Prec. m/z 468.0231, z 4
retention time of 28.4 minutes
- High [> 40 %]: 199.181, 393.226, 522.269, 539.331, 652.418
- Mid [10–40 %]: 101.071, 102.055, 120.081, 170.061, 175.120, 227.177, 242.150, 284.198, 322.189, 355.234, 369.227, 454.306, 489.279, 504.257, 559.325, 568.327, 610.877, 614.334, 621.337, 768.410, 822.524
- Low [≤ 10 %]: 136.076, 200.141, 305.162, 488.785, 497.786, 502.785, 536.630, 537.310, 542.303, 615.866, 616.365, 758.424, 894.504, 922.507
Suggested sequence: LLQVIDKHTSIVEAFR
Posterior probability: 0.99
Modifications: none; Elemental formula: C85H141N23O24; Monoisotopic mass: 1868.0520 Da; Error: +6.0 ppm; Backbone bonds with an ion: 10 of 15; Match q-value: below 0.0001; Protein match: Cell division protein FtsZ (ftsZ, A0A1M6CE60); Observed mass: 1868.063 Da
Interpreted peaks:
101.071 Imm-Q
102.055 Imm-E
120.081 Imm-F
175.120 y1
199.181 a2
227.177 b2
242.150 int. LQ
305.162 y2-NH3
322.189 y2
355.234 b3
393.226 y3
454.306 b4
504.257 y4-H2O
522.269 y4
559.325 b10-H2O^2+
568.327 b10^2+
615.866 b11-H2O^2+
616.365 b11-NH3^2+
621.337 y5
922.507 y8

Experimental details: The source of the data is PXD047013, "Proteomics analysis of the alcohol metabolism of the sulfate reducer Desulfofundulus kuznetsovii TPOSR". The sample comes from Desulfofundulus sp. TPOSR. The sample: strain: TPOSR (DSM 110707); genome: GCF_011393055.1; material: cells; treatment: lactate (20 mM) as electron donor; time: mid-exponential phase. The protease here was trypsin. The instrument was Orbitrap Exploris 480, and the fragmentation method was HCD.